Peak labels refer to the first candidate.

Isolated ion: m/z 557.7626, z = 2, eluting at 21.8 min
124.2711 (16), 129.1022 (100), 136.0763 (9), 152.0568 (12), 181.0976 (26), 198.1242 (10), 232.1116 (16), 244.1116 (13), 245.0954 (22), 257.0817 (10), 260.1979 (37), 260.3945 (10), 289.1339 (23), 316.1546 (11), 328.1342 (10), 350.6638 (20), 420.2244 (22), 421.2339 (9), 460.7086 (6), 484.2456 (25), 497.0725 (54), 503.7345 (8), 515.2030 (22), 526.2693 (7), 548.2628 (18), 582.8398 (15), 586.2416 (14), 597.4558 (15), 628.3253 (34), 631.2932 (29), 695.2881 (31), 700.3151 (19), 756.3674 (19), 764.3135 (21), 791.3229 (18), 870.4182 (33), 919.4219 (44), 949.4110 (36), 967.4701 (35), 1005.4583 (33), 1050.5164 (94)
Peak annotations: 181.0976 (b2-CH4SO) | 245.0954 (b2) | 420.2244 (y4) | 484.2456 (y9++) | 628.3253 (y6) | 631.2932 (b6-CH4SO) | 695.2881 (b6) | 756.3674 (y7) | 870.4182 (y8) | 967.4701 (y9)
ID: M(ox)PNQHACKLG
P(correct): 99%
Lower-ranked matches: none
Modifications: oxidation on M1
Chemical formula: C45H75N15O14S2
Error: +4.2 ppm
Matched intensity: 27%
Cleavages seen: 5 of 9
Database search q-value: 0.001
Protein: Fanconi anemia group I protein (FANCI, Q9NVI1)
Protein positions: 413-422
Precursor neutral mass: 1113.511 Da
Order not fixed by the main ion series: H5-A6, C7-G10

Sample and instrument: Sample: Homo sapiens. The experiment did not involve protease digestion of the sample. Instrument used: Q Exactive.